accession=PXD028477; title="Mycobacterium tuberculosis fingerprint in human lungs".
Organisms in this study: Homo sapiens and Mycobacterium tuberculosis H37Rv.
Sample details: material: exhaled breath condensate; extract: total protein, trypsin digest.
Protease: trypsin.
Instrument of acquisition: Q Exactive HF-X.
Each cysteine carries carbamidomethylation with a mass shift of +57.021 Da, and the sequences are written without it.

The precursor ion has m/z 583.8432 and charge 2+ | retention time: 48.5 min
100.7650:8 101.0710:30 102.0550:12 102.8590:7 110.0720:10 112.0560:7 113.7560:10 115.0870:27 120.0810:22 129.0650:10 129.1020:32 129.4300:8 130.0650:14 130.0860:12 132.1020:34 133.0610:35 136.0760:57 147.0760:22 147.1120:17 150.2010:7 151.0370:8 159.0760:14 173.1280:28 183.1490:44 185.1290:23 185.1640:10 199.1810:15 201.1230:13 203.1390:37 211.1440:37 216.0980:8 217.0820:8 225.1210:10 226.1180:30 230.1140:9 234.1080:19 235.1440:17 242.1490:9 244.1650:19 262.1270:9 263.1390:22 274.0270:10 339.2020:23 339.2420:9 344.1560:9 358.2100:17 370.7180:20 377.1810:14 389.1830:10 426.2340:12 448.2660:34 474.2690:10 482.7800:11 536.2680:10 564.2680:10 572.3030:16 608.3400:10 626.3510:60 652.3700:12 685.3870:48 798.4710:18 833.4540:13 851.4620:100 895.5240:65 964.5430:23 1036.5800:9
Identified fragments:
y_1 +K: 147.1120
y_2 +P: 244.1650
y_3 +N: 358.2100
y_5 +VD: 572.3030
y_6 +L: 685.3870
y_7 +L: 798.4710
y_8 +P: 895.5240
y_8^2: 448.2660
b_2 +TG: 159.0760
y_1-H2O: 129.1020
y_1-NH3: 130.0860
Proposed peptide: TGIPLLVDNPK - 99%
Monoisotopic mass: 1165.6707 Da
Error: +1.0 ppm
Share of listed intensity explained: 22%
Bond coverage: 8 of 10
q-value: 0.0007
Protein: Type III pantothenate kinase (coaX, P9WPA1)
Species: Mycobacterium tuberculosis
Neutral mass: 1165.672 Da
Order taken from the database: T1-G2, V7-D8